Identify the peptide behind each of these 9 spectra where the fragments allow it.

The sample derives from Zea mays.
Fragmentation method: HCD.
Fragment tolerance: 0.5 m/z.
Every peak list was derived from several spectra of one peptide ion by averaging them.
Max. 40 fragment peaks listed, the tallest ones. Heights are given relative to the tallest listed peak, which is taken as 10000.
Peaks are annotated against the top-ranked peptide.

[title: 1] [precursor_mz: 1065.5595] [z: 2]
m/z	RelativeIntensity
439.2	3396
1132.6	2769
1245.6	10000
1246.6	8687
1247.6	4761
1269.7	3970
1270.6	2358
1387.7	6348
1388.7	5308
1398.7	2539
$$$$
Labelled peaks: 1132.6 y10; 1269.7 y11; 1270.6 y11 isotope; 1387.7 b11; 1388.7 b11 isotope; 1398.7 y12
Proposed peptides:
- DLYNLLEHEFLPLDLASK (tentative, 60%)
- something unlisted (tentative, 40%)

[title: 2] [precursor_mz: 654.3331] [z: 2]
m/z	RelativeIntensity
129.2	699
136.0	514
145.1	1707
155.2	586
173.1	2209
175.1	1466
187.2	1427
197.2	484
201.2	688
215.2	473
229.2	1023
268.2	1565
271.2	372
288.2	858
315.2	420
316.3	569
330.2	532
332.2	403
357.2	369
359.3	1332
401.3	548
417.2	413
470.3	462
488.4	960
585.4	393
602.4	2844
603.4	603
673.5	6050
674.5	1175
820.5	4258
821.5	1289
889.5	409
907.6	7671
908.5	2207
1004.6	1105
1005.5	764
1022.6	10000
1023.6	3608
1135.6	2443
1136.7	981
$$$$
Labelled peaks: 145.1 a2; 155.2 b2-H2O; 173.1 b2; 175.1 y1; 268.2 b3-H2O; 271.2 y2-NH3; 288.2 y2; 359.3 y3; 401.3 b4; 470.3 b5-H2O; 488.4 y4 or b5; 585.4 y5-NH3; 602.4 y5; 603.4 y5 isotope; 673.5 y6; 674.5 y6 isotope; 820.5 y7; 821.5 y7 isotope; 889.5 y8-H2O; 907.6 y8; 908.5 y8 isotope; 1004.6 y9-H2O; 1022.6 y9; 1023.6 y9 isotope; 1135.6 y10; 1136.7 y10 isotope
Proposed peptides:
- ATIDSFANEALR (firm, 99%)
Modified residues: none; Calculated monoisotopic mass: 1306.6517 Da

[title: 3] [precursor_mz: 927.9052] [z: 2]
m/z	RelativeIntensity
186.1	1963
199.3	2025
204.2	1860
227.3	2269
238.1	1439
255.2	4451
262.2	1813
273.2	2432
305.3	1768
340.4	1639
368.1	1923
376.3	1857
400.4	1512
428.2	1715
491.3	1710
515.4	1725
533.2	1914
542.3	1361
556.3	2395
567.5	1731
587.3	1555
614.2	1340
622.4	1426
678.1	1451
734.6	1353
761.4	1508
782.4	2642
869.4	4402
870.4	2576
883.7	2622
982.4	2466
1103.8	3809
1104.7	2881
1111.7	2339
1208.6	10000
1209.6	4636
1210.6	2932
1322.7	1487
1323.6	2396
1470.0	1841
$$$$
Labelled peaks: 186.1 b2; 204.2 y2; 255.2 b3-H2O; 273.2 b3; 305.3 y3; 368.1 b4-H2O; 376.3 y4; 491.3 y5; 515.4 b5-H2O; 533.2 b5; 556.3 y10^2; 622.4 y6; 782.4 y7; 869.4 y8; 870.4 y8 isotope; 883.7 y16-H2O^2; 982.4 y9; 1111.7 y10; 1208.6 y11; 1209.6 y11 isotope; 1322.7 y12
Proposed peptides:
- ANSIM(ox)NPELSC(cam)MDATGK (firm, 99%)
Modified residues: oxidation on M5 and carbamidomethylation on C11; Calculated monoisotopic mass: 1853.7958 Da

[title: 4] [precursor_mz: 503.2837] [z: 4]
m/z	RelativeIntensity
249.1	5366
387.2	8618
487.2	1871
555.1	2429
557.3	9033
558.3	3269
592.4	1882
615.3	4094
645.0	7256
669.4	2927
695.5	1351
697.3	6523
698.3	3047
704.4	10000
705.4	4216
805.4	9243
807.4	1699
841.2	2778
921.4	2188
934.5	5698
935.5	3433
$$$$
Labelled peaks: 387.2 y3; 555.1 y15-H2O^3 or b6-H2O; 557.3 y5; 558.3 y5 isotope; 645.0 b12-H2O^2; 704.4 y6; 705.4 y6 isotope; 805.4 y7; 841.2 y15^2; 921.4 b9-H2O; 934.5 y8; 935.5 y8 isotope
Proposed peptides:
- ELSSGVRPLHETFVALVR (good, 90%)
Modified residues: none; Calculated monoisotopic mass: 2009.1058 Da

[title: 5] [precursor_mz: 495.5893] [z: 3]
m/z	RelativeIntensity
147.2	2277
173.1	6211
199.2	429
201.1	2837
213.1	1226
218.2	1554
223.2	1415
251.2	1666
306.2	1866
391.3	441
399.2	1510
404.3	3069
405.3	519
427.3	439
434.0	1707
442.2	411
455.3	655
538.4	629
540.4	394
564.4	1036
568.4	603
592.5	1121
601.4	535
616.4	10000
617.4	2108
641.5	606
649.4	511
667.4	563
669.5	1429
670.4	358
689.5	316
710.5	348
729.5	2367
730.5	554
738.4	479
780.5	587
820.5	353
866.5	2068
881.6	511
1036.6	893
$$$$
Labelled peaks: 147.2 y1; 173.1 a2; 201.1 b2; 218.2 y2; 404.3 y3; 405.3 y3 isotope; 434.0 y7^2; 592.5 y10^2; 601.4 b6-H2O; 616.4 y5; 617.4 y5 isotope; 729.5 y6; 730.5 y6 isotope; 738.4 b7-H2O; 866.5 y7; 1036.6 y9
Proposed peptides:
- AETFGIHIPDWAK (firm, 99%)
Modified residues: none; Calculated monoisotopic mass: 1483.7460 Da

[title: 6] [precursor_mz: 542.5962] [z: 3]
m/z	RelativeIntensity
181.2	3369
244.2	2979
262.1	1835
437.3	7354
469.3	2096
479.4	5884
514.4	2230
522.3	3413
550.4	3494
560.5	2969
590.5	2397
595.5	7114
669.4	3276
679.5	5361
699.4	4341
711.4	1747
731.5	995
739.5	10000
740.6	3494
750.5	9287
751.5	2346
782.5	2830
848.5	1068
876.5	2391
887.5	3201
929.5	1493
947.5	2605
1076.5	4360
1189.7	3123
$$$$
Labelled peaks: 244.2 y2-NH3; 437.3 b4; 479.4 y4; 550.4 b5; 595.5 y10^2; 679.5 b6; 699.4 y12^2; 731.5 b13-H2O^2; 739.5 y6; 750.5 b7; 751.5 b7 isotope; 876.5 y7; 887.5 b8; 929.5 y8-H2O; 947.5 y8; 1076.5 y9; 1189.7 y10
Proposed peptides:
- DLAHIEAHMEAFNK (firm, 99%)
Modified residues: none; Calculated monoisotopic mass: 1624.7668 Da

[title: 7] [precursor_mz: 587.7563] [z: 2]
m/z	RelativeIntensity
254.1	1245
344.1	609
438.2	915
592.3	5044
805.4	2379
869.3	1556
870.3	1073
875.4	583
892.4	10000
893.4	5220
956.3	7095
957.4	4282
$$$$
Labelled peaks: 869.3 y7; 870.3 y7 isotope; 956.3 y8; 957.4 y8 isotope
Proposed peptides:
- AM(ox)SMM(ox)PGVYR (speculative, 35%)
- AM(ox)SM(ox)MPGVYR (speculative, 20%)
- something unlisted (tentative, 45%)
These differ only in where the modification sits.

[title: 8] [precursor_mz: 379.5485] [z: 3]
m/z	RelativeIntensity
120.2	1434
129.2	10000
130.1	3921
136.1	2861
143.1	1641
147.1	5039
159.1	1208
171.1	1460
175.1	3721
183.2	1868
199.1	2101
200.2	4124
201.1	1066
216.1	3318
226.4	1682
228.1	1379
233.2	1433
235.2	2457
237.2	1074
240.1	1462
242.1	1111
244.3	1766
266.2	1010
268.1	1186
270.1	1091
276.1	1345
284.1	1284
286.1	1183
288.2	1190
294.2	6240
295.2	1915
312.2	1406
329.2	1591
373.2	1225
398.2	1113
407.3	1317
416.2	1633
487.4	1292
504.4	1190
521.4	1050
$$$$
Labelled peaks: 120.2 F immonium; 129.2 y1-H2O; 147.1 y1; 183.2 b2-NH3; 200.2 b2; 276.1 y2-H2O; 294.2 y2; 329.2 b3; 398.2 b4-H2O; 407.3 y3; 416.2 b4; 521.4 y4
Proposed peptides:
- AKESVTNIFK (firm, 99%)
Modified residues: none; Calculated monoisotopic mass: 1135.6237 Da

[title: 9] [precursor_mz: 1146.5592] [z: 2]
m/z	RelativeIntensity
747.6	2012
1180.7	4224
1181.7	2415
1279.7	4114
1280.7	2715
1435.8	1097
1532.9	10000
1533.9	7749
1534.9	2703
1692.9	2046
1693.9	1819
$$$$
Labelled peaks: 747.6 y7; 1180.7 y11; 1279.7 y12; 1280.7 y12 isotope; 1435.8 y14; 1532.9 y15; 1533.9 y15 isotope; 1692.9 y16; 1693.9 y16 isotope
Proposed peptides:
- ASLEAQC(cam)PGVVSC(cam)ADVLAFAAR (good, 90%)
Modified residues: carbamidomethylation on C7 and carbamidomethylation on C13; Calculated monoisotopic mass: 2291.1038 Da